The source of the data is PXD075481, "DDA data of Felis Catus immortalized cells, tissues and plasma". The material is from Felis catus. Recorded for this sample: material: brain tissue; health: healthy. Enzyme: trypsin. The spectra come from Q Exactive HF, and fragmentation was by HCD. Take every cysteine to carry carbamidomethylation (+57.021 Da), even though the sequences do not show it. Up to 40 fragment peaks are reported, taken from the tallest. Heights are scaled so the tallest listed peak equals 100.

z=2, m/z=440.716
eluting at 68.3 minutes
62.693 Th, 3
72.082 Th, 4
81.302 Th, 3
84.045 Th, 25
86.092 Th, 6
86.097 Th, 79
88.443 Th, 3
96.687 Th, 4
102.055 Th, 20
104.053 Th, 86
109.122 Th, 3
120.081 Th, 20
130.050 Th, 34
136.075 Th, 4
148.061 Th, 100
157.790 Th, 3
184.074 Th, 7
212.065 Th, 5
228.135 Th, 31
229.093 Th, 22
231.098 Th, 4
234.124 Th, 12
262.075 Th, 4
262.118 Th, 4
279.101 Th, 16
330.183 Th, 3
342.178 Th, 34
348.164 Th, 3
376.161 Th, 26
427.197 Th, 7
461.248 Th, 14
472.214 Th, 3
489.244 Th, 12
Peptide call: INNFIME (prob. 0.98)
Calculated monoisotopic mass: 879.4160 Da; Matched intensity: 89%; Bond coverage: 5 of 6; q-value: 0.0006; Observed mass: 879.417 Da
Peak labels: {"y1": 148.061, "y2": 279.101, "b2": 228.135, "b3": 342.178, "b4": 489.244, "y1-H2O": 130.050, "a4": 461.248, "int(NN)": 229.093, "int(NF-CO)": 234.124, "int(NF)": 262.118, "int(NNF)": 376.161, "immonium E-H2O": 84.045, "immonium L/I": 86.097, "immonium E": 102.055, "immonium M": 104.053, "immonium F": 120.081}